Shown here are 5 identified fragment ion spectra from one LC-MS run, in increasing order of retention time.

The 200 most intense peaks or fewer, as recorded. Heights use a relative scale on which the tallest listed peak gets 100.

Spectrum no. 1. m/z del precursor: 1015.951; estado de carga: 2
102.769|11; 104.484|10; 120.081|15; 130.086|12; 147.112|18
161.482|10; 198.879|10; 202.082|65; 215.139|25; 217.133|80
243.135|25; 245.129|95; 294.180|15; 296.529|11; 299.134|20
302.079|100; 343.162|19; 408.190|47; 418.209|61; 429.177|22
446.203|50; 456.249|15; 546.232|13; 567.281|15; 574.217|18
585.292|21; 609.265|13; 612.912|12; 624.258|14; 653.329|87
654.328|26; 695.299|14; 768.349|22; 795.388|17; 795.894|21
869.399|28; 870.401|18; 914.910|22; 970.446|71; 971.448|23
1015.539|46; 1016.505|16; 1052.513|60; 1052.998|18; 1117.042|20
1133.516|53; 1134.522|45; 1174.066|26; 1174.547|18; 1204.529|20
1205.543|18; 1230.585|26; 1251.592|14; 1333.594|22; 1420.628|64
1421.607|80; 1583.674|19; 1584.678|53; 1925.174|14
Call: SNPFYSEAYTTN[+0.9840]GSGTGFK via the M+2 peak 85%
Modifications: deamidation on N12
Elemental formula: C90H125N21O33
Peak assignments: 653.33 is y7 | 970.45 is y10 | 202.08 is b2 | 1420.63 is y14 | 418.21 is a4 | 1133.52 is y11 | 1584.68 is y15 iso1 | 446.20 is b4 | 408.19 is int(PFY) | 1134.52 is y11 iso1 | 869.40 is y9 | 654.33 is y7 iso1 | 971.45 is y10 iso1 | 768.35 is y8 | 429.18 is b4-NH3 | 1333.59 is y13 | 1204.53 is y12 | 299.13 is b3 | 1583.67 is y15 | 147.11 is y1 | 870.40 is y9 iso1 | 1205.54 is y12 iso1 | 120.08 is imm F | 294.18 is y2 | 695.30 is int(PFYSEA) | 609.27 is b5 | 130.09 is y1-NH3

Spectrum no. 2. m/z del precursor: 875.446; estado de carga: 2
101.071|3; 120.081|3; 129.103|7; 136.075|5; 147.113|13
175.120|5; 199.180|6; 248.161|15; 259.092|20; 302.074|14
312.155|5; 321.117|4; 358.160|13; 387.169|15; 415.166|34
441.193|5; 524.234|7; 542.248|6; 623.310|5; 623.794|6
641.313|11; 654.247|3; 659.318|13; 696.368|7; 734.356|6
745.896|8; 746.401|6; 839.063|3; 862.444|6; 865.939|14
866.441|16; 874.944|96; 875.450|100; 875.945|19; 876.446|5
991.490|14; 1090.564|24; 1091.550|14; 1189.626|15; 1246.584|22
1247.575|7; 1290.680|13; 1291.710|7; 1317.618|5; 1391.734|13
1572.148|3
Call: EEVTTVVEKVEEETK via the M+1 peak 99%
Modifications: none
Elemental formula: C74H125N17O31
Peak assignments: 875.45 is p++ iso1 | 874.94 is p++ | 1090.56 is y9 | 259.09 is b2 | 875.95 is p++ iso2 | 866.44 is p-H2O++ iso1 | 248.16 is y2 | 1189.63 is y10 | 991.49 is y8 | 865.94 is p-H2O++ | 1391.73 is y12 | 1290.68 is y11 | 358.16 is b3 | 147.11 is y1 | 659.32 is b6 | 641.31 is b6-H2O | 745.90 is y13++ | 696.37 is y12++ | 129.10 is y1-H2O | 542.25 is b5-H2O | 734.36 is y6 | 746.40 is y13++ iso1 | 862.44 is y7 | 441.19 is b4-H2O | 876.45 is p++ iso3

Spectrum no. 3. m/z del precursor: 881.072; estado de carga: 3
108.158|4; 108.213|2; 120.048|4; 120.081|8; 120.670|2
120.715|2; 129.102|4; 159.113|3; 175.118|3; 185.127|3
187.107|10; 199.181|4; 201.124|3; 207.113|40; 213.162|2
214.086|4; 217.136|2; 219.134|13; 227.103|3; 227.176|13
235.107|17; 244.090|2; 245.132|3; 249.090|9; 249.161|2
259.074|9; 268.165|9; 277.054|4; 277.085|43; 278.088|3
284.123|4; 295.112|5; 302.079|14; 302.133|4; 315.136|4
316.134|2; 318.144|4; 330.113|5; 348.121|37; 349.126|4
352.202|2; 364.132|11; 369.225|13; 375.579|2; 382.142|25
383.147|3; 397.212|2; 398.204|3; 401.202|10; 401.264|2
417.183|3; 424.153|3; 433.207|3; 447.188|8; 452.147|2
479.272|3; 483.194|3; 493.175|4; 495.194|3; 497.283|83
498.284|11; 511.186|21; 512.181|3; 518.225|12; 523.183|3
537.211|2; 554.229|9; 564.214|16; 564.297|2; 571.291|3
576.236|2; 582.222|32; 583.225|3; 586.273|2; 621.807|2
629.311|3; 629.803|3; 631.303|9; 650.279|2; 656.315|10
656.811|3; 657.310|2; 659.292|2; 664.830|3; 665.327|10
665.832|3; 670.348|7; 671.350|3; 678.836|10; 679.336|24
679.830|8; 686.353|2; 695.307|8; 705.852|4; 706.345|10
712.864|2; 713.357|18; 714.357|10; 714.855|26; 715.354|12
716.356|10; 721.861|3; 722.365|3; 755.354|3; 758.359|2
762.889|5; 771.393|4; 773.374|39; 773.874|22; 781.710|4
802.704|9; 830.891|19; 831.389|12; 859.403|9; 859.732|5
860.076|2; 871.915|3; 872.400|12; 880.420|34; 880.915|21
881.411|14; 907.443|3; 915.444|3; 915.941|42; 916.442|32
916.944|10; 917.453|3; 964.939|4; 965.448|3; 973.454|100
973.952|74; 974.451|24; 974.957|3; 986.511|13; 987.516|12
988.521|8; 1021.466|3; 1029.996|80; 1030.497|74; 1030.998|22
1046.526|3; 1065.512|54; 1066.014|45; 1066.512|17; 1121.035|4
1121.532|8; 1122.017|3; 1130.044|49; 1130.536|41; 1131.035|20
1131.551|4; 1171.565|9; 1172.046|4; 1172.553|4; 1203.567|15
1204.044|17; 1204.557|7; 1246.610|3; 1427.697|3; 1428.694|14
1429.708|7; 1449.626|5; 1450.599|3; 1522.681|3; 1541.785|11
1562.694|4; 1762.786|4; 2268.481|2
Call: SFM[+15.9949]EAIDAVDNGINRYDTDQPPR via the M+1 peak 99%
Modifications: oxidation on M3
Elemental formula: C111H170N32O41S
Peak assignments: 973.45 is y17++ | 497.28 is y4 | 1030.00 is y18++ | 973.95 is y17++ iso1 | 1030.50 is y18++ iso1 | 1065.51 is y19++ | 1130.04 is y20++ | 1066.01 is y19++ iso1 | 277.09 is int(M[+15.9949]E) | 915.94 is y16++ | 1130.54 is y20++ iso1 | 207.11 is a2 | 773.37 is y13++ | 348.12 is int(M[+15.9949]EA) | 582.22 is b5 | 916.44 is b9-CH4SO | 382.14 is b3 | 679.34 is y11-H2O++ iso1 | 974.45 is y17++ iso2 | 773.87 is y13++ iso1 | 1031.00 is y18++ iso2 | 511.19 is b4 | 1131.04 is y20++ iso2 | 830.89 is y14++ | 713.36 is y6 | 235.11 is b2 | 1066.51 is y19++ iso2 | 564.21 is b5-H2O | 369.23 is y3 | 831.39 is y14++ iso1 | 518.23 is b5-CH4SO | 498.28 is y4 iso1 | 364.13 is b3-H2O | 678.84 is y11-H2O++ | 714.36 is y6 iso1 | 859.40 is p-CH4SO+++ | 554.23 is a5 | 259.07 is int(M[+15.9949]E-H2O) | 802.70 is y21+++ | 631.30 is y10++ | 249.09 is int(M[+15.9949]E-CO) | 447.19 is b4-CH4SO | 695.31 is b6 | 1121.53 is y20-NH3++ | 120.08 is imm F | 859.73 is p-CH4SO+++ iso1 | 295.11 is int(FM[+15.9949]) | 330.11 is int(M[+15.9949]EA-H2O) | 1121.04 is y20-H2O++ | 318.14 is b3-CH4SO | 493.18 is b4-H2O | 964.94 is y17-NH3++ | 349.13 is int(M[+15.9949]EA) iso1 | 495.19 is int(FM[+15.9949]EA) | 965.45 is y17-NH3++ iso1 | 424.15 is int(FM[+15.9949]E) | 278.09 is int(M[+15.9949]E) iso1 | 185.13 is int(AI) | 383.15 is b3 iso1 | 483.19 is a4 | 974.96 is y17++ iso3 | 917.45 is b9-CH4SO iso1 | 175.12 is y1 | 583.23 is b5 iso1 | 871.92 is y15-NH3++ | 479.27 is y4-H2O | 352.20 is y3-NH3

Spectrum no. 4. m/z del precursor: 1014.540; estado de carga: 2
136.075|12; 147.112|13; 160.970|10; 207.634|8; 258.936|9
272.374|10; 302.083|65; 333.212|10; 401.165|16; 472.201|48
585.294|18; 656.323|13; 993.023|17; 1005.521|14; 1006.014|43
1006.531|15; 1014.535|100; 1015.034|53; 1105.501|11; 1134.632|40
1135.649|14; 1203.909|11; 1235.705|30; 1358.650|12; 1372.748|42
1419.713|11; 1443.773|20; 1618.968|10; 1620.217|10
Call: [+43.0058]-IDEAIAHTPTVIDLYSVK 90%
Modifications: carbamylation on the N-terminus
Elemental formula: C91H146N22O30
Peak assignments: 1014.54 is p++ | 1015.03 is p++ iso1 | 472.20 is b4 | 1006.01 is p-NH3++ | 1372.75 is y12 | 1134.63 is y10 | 1235.71 is y11 | 1443.77 is y13 | 585.29 is b5 | 401.17 is b3 | 1005.52 is p-H2O++ | 147.11 is y1 | 656.32 is b6 | 136.08 is imm Y | 1419.71 is b13 | 333.21 is y3

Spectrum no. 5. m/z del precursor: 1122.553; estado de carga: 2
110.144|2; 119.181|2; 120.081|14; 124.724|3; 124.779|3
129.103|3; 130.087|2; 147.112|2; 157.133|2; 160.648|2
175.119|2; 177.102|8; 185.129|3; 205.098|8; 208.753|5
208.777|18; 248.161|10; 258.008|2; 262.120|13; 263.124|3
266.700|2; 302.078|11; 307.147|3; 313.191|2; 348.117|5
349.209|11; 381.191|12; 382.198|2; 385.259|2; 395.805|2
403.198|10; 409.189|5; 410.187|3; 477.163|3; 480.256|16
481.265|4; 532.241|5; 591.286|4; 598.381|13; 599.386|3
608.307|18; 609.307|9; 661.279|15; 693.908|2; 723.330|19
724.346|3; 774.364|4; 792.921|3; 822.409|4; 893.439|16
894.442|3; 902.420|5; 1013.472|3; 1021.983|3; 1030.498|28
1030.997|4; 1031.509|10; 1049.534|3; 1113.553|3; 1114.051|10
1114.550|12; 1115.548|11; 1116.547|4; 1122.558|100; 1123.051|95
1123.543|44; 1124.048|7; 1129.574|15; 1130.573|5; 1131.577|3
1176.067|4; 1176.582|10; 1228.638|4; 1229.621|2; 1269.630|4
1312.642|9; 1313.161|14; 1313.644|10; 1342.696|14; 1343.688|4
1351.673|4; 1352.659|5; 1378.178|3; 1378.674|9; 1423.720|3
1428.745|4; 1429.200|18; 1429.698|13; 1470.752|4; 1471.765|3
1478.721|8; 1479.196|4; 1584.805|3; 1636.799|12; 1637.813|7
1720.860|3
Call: AIW[+31.9898]EELQNVVHAVDQMTTK 90%
Modifications: dioxidation on W3
Elemental formula: C97H154N26O33S
Protein's organism: Arabidopsis thaliana
Peak assignments: 1122.56 is p++ | 1123.05 is p++ iso1 | 1030.50 is y9 | 723.33 is y6 | 608.31 is y5 | 480.26 is y4 | 893.44 is y8 | 1129.57 is y10 | 661.28 is b5 | 1342.70 is y12 | 1636.80 is b14 | 1114.55 is p-NH3++ iso1 | 349.21 is y3 | 248.16 is y2 | 403.20 is b3 | 1031.51 is y9 iso1 | 1114.05 is p-NH3++ | 609.31 is y5 iso1 | 1637.81 is b14 iso1 | 532.24 is b4 | 1130.57 is y10 iso1 | 348.12 is int(W[+31.9898]E) | 902.42 is b7 | 822.41 is y7 | 774.36 is b6 | 591.29 is y5-NH3 | 1351.67 is b11 | 1343.69 is y12 iso1 | 1228.64 is y11 | 1470.75 is y13 | 1013.47 is y9-NH3 | 185.13 is b2 | 1131.58 is y10 iso2 | 894.44 is y8 iso1 | 1113.55 is p-H2O++ | 1021.98 is y17-NH3++ | 477.16 is int(W[+31.9898]EE) | 129.10 is y1-H2O | 1471.77 is y13 iso1 | 147.11 is y1 | 157.13 is a2 | 130.09 is y1-NH3

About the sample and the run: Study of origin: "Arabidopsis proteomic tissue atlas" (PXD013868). Organism: Arabidopsis thaliana. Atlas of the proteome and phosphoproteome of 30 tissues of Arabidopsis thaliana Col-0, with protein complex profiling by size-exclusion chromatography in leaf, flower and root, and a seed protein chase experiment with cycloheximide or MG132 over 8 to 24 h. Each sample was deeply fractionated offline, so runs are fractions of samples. Digestion: trypsin. The spectra come from Q Exactive HF, and fragmentation was by HCD.